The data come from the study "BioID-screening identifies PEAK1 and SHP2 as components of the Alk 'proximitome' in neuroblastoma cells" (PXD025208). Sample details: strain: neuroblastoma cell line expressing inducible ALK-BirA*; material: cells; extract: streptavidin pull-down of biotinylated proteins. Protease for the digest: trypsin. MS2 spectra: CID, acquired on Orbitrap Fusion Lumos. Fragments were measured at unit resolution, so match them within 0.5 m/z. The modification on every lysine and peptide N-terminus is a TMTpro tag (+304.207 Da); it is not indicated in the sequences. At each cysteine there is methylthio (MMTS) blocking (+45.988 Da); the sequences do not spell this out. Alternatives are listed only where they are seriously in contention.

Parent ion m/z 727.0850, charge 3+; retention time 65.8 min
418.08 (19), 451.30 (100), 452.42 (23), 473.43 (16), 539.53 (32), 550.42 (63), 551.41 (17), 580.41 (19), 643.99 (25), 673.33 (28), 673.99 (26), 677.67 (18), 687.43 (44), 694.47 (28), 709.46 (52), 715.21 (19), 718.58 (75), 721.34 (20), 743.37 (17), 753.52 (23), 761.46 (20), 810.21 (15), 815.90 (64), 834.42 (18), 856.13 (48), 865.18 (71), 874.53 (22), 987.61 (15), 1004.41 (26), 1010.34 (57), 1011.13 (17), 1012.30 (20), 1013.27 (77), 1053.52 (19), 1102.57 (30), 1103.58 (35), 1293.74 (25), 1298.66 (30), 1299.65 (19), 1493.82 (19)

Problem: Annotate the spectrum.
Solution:
- y1 +K, 451.30
- y2 +V, 550.42
- y3 +H, 687.43
- y4 +F, 834.42
- y6++ +NE, 539.53
- b4, 761.46
- b5 +L, 874.53
- b6 +L, 987.61
- b7 +D, 1102.57
- b9++ +NE, 673.33
- b11++ +FH, 815.90
- b12++ +V, 865.18
- b4-H2O, 743.37
- b12-H2O++, 856.13
- parent-H2O+++, 721.34
- y1 M+1, 452.42
- y2 M+1, 551.41

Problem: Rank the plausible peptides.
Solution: TQNILLDNEFHVK
Assignment confidence: secure

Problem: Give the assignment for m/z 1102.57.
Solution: Ion b7 is the peak at m/z 1102.57: the first 7 residues (TQNILLD), charge 1+.